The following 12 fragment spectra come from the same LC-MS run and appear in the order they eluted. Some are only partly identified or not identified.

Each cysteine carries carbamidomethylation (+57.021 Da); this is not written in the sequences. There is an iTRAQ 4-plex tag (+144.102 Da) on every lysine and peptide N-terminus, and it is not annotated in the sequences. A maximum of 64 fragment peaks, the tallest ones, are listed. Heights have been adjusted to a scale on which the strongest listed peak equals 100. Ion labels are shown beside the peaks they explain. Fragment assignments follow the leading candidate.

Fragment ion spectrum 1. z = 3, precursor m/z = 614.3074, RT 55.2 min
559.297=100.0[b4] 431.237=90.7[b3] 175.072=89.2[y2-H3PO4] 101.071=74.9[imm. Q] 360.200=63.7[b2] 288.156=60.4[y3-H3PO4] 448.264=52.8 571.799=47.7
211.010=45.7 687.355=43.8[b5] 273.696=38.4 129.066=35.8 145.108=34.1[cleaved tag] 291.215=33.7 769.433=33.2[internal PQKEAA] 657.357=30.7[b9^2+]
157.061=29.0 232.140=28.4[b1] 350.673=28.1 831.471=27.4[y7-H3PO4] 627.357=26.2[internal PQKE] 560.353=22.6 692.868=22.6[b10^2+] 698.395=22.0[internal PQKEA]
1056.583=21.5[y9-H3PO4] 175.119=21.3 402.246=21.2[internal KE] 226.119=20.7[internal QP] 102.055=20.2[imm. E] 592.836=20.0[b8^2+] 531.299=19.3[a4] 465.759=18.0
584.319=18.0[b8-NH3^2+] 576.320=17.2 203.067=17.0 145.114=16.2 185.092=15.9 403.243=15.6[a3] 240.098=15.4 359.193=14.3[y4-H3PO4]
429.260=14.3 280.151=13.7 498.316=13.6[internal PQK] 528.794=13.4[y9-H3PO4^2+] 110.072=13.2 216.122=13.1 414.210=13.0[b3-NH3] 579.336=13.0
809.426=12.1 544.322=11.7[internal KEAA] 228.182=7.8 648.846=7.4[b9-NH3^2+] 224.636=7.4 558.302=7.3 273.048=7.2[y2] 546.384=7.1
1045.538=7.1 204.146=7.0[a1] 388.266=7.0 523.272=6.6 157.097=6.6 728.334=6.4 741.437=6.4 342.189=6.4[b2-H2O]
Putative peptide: SQAQQPQKEAALS(ph)S - 70% / SQAQQPQKEAALSS(ph) - 30%
Too few site-determining ions to place the modification firmly.

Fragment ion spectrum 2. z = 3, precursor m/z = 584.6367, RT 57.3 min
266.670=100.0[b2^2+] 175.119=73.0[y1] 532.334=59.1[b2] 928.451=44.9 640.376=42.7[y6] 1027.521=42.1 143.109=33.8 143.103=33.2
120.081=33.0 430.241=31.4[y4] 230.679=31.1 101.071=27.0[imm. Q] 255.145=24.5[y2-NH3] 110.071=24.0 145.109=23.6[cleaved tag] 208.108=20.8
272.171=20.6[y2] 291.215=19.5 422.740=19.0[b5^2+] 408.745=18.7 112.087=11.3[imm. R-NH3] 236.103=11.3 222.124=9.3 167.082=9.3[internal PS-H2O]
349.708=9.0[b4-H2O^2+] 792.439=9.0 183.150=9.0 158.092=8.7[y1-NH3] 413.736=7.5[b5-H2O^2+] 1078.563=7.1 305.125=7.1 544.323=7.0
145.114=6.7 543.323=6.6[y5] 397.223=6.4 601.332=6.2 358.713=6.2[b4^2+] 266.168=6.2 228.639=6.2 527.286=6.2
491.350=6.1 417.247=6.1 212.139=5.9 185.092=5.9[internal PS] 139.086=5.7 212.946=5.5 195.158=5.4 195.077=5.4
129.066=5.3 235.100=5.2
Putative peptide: KDPSQTS(ph)PLGTPR - 85% / KDPSQT(ph)SPLGTPR - 5% / KDPS(ph)QTSPLGTPR - 5%
Too few site-determining ions to place the modification firmly.
Order taken from the database: K1-D2, P3-S4, T6-S7, G10-T11

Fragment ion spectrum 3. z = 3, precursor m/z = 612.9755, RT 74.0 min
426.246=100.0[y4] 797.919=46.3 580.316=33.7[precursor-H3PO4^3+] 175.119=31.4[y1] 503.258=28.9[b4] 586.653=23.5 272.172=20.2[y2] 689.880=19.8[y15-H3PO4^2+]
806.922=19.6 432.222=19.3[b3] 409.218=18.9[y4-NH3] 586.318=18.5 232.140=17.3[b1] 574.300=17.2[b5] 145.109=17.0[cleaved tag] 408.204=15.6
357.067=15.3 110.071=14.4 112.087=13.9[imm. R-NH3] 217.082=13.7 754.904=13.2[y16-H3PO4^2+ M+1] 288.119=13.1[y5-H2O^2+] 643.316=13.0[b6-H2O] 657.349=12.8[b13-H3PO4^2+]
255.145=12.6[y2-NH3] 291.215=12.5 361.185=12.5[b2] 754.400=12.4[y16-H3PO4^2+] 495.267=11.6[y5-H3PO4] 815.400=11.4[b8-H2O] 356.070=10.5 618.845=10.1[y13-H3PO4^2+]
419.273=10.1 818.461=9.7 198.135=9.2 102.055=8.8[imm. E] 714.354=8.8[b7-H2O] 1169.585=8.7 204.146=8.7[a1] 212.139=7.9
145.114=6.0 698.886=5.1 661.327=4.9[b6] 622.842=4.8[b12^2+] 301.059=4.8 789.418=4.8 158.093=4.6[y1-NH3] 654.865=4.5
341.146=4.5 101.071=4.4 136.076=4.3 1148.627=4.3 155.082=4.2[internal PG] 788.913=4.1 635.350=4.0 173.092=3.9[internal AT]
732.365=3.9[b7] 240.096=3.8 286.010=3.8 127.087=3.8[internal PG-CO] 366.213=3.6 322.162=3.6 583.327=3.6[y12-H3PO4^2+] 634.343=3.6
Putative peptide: SEAAASATAALRS(ph)PGPR - 98%
Order taken from the database: T8-R12, P14-G15

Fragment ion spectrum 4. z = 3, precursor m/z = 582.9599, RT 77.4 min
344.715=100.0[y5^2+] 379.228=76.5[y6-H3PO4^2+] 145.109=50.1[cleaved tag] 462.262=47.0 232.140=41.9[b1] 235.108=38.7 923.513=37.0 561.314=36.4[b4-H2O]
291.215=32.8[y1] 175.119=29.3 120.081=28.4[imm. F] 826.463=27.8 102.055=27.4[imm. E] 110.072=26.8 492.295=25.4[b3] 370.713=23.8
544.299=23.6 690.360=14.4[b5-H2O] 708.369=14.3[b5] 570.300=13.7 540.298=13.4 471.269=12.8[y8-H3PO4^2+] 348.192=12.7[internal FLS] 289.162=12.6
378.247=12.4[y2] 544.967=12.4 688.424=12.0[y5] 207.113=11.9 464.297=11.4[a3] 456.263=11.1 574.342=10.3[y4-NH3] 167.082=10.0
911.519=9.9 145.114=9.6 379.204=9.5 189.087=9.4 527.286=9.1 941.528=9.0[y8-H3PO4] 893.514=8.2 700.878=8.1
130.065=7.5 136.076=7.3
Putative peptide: SFLSEPSS(ph)PGRSK - 85% / SFLSEPS(ph)SPGRSK - 10%
Too few site-determining ions to place the modification firmly.
Order taken from the database: F2-L3, S4-E5, P6-S8, P9-R11

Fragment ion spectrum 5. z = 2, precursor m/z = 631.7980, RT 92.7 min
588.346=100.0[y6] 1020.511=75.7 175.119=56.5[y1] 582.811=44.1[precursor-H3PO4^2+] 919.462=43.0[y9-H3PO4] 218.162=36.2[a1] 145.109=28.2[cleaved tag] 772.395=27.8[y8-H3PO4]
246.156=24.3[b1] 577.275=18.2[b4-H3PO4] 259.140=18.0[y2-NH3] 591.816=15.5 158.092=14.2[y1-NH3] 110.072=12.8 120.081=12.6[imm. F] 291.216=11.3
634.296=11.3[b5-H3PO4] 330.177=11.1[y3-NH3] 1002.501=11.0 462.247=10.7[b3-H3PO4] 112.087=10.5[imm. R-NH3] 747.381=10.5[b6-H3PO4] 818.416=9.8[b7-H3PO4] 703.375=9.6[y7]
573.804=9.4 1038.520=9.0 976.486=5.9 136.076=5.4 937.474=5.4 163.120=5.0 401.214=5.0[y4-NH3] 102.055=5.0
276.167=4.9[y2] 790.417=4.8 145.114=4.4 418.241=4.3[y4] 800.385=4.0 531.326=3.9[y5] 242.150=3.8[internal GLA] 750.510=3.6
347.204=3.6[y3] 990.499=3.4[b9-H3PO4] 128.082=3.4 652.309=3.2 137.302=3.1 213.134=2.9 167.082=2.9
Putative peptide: TFS(ph)DGLAATR - 98%
Order taken from the database: F2-S3

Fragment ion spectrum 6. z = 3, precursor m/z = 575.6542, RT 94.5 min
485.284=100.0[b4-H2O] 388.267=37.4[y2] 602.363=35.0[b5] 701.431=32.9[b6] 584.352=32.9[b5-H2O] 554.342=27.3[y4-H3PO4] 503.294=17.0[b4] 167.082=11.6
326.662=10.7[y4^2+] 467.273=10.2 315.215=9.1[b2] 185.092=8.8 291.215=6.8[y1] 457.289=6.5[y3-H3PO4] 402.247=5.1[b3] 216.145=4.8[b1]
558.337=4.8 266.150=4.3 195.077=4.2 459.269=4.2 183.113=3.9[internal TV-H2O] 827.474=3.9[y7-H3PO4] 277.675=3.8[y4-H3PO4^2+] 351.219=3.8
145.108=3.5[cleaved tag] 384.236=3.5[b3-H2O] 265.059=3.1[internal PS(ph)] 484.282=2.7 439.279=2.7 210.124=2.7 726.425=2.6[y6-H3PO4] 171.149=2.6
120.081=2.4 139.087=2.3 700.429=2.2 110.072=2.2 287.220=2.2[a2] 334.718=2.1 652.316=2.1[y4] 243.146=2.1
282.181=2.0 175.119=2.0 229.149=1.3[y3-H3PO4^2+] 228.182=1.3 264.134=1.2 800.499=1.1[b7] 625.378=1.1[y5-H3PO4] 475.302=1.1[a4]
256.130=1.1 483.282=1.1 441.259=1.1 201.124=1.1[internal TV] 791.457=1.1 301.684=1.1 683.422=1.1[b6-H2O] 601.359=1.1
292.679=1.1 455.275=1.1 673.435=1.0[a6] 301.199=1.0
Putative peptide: AVSTVVVTTAPS(ph)PK - 99%
Order taken from the database: T8-A10, P11-S12

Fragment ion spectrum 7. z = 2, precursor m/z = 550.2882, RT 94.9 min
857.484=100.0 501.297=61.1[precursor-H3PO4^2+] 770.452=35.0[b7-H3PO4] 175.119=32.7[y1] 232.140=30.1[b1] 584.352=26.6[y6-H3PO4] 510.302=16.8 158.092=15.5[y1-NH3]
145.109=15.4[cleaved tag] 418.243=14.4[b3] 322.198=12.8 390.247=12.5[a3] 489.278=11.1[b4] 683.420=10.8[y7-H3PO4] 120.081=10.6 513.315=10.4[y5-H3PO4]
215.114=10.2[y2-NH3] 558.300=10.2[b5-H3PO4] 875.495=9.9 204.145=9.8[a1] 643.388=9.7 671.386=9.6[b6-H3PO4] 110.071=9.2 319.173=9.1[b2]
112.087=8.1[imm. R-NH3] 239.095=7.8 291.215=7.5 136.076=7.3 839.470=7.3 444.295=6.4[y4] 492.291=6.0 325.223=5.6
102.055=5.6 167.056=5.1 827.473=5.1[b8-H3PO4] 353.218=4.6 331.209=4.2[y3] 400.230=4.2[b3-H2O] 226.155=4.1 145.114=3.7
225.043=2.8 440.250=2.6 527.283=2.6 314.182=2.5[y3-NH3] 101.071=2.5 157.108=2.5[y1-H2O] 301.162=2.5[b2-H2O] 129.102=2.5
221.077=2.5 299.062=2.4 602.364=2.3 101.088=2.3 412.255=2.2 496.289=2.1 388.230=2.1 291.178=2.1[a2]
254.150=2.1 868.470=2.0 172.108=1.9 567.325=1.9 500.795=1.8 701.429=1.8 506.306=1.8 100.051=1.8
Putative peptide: SSVAS(ph)LVGR - 99%
Order taken from the database: V7-G8

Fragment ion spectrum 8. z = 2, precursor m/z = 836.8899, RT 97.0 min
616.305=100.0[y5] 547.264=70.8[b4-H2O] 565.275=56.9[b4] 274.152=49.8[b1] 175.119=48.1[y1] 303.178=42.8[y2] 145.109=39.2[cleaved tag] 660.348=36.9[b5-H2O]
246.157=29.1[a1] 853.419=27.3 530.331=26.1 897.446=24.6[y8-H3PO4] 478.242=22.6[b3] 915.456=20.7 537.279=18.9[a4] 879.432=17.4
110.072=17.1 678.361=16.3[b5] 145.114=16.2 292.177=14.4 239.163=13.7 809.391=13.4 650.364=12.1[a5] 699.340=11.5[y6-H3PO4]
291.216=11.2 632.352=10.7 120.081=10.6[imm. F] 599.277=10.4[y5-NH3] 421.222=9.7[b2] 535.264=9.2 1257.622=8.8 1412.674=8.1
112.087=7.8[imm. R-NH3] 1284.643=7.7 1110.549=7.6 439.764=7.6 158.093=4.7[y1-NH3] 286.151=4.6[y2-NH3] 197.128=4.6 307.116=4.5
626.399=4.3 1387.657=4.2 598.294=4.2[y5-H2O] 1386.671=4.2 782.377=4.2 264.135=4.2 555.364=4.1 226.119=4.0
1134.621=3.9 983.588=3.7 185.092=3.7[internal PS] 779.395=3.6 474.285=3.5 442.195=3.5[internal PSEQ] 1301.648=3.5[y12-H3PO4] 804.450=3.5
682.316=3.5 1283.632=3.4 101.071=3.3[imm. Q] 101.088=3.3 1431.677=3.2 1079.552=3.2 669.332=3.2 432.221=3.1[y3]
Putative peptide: EFGSLPTT(ph)PSEQR - 95%
Order taken from the database: P6-T8, P9-S10

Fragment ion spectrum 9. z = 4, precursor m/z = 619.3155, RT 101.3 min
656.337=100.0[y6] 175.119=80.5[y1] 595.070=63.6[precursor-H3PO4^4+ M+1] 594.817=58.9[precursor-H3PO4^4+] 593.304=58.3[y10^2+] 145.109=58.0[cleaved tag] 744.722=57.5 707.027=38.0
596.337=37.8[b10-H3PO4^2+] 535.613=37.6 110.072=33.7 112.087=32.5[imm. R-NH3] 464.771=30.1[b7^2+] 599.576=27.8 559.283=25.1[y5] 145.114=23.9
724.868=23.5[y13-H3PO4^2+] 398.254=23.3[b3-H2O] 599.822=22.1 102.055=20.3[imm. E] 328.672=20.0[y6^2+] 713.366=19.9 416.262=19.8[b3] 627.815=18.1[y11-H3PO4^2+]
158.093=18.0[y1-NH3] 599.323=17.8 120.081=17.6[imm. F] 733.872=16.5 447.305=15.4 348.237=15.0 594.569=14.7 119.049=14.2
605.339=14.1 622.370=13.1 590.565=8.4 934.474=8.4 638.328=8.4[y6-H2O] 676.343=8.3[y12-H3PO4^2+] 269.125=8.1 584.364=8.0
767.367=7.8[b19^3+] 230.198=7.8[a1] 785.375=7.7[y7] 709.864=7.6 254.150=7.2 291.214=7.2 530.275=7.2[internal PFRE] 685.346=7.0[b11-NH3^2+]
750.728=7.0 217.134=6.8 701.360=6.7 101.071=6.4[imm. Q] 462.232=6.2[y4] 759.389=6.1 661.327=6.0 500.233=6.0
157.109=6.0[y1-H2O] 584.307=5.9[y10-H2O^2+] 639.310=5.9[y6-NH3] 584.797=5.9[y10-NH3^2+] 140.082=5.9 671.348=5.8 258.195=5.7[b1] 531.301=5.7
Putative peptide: IGTLQDRPPS(ph)PFREPPGTER - 99%
Order taken from the database: G2-T3, L4-R7, P8-S10, P11-R13, G17-E19

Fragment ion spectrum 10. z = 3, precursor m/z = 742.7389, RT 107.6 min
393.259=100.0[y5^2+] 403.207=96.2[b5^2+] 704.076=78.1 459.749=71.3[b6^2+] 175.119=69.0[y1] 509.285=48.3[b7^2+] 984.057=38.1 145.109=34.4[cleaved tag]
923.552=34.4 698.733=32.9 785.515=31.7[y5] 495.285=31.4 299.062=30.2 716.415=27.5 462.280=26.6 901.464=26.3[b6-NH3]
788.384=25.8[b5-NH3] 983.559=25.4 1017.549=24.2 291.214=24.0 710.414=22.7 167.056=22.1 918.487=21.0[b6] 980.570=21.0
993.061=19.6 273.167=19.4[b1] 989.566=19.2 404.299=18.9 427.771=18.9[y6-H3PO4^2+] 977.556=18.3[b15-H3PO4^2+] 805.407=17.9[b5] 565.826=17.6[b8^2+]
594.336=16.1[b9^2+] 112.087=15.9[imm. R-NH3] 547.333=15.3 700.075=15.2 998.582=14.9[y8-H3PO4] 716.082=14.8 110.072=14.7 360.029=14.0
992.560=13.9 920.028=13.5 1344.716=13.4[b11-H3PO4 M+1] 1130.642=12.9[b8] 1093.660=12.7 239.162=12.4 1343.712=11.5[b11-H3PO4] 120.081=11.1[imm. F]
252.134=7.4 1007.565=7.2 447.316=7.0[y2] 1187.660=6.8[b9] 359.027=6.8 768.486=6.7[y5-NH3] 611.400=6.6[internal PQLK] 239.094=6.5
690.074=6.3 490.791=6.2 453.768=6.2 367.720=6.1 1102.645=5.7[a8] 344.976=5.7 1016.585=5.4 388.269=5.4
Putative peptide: QNFRDLVLGSS(ph)PQLKR - 98%
Order taken from the database: N2-D5, S10-S11, P12-L14

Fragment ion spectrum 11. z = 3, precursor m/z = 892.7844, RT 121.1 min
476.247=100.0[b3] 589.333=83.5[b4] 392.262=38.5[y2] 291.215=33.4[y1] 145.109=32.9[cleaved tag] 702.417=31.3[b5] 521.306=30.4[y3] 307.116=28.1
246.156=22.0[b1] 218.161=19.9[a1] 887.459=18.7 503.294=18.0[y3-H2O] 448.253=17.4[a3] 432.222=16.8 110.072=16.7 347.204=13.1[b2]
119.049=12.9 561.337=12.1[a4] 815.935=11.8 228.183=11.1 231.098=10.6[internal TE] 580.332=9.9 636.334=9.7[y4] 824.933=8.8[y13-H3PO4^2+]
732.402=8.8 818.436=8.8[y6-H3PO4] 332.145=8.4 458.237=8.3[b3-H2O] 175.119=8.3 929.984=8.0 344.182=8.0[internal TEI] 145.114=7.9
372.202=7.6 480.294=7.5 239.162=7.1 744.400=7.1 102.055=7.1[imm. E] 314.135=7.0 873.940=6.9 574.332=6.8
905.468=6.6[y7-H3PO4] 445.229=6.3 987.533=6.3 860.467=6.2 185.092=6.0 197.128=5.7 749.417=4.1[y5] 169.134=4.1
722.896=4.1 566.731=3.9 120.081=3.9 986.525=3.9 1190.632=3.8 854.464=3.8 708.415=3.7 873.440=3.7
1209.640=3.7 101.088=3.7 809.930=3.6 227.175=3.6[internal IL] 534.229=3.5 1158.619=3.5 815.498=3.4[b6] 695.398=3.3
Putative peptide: TTEILLDGEIGDKSS(ph)LDETK - 80% / TTEILLDGEIGDKS(ph)SLDETK - 5%
Too few site-determining ions to place the modification firmly.

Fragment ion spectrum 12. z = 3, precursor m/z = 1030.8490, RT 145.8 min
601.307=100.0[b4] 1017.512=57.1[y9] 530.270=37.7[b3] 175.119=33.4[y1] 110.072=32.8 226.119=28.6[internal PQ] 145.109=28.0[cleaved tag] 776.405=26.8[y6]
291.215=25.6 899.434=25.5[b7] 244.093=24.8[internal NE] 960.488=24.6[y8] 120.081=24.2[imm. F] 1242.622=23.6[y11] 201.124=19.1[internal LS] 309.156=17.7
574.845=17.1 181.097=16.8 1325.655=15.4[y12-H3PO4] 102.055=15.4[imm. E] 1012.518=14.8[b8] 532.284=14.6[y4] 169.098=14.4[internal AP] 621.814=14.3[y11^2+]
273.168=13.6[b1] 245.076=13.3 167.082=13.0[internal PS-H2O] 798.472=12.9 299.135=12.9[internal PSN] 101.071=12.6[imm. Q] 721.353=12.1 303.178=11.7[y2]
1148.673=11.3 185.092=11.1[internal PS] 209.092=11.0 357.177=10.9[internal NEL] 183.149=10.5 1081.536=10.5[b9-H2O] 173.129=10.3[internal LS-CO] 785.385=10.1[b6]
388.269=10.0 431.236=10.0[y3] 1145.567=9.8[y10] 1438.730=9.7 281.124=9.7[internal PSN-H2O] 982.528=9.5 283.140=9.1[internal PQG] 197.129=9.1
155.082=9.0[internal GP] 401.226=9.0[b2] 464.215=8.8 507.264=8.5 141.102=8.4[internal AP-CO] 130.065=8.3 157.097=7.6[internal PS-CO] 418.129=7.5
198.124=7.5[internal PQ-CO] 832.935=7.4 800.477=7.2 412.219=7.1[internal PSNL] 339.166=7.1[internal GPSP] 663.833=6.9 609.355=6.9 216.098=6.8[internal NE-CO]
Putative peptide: QQEAPSNLSVNELLT(ph)PQGPSPFTQQR - 90%
Order taken from the database: P5-S6, S9-T15, P19-S20, P21-F22

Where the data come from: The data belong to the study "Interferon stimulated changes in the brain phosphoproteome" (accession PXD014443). Taxonomy: Mus musculus. For digestion, trypsin was used. These spectra were measured on Q Exactive.